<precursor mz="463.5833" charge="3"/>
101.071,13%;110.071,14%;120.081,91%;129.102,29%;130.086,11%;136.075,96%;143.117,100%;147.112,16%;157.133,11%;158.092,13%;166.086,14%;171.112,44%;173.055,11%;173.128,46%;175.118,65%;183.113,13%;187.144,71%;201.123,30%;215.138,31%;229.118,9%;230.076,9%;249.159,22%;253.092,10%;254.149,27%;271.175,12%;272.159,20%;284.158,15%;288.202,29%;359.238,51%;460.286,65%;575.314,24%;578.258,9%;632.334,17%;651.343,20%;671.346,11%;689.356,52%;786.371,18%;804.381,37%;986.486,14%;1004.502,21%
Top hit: AVTLSLDGGDTAIR, 0.99
Calculated monoisotopic mass: 1387.7307 Da; Precursor error: -1.9 ppm; Share of listed intensity explained: 69%; Bonds covered: 11 of 13; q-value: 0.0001; Protein's organism: Homo sapiens; Neutral mass: 1387.728 Da
Identified fragments: y1 (175.118), y2 (288.202), y3 (359.238), y4 (460.286), y5 (575.314), y6 (632.334), y7 (689.356), y8 (804.381), y10 (1004.502), b2 (171.112), b3 (272.159), y1-NH3 (158.092), y2-NH3 (271.175), y7-H2O (671.346), y8-H2O (786.371), y10-H2O (986.486), b3-H2O (254.149), a2 (143.117), internal DG (173.055), internal VT-CO (173.128), internal VT-H2O (183.113), internal TL-CO (187.144), internal VT (201.123), internal TL (215.138), internal LD (229.118), internal DGG (230.076)

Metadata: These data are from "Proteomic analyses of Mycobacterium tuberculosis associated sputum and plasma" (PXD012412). Organisms in this study: Mycobacterium tuberculosis and Homo sapiens. Sample details: extract: FASP tryptic digest. The digest was prepared with trypsin. MS instrument: Q Exactive | fragmentation: HCD.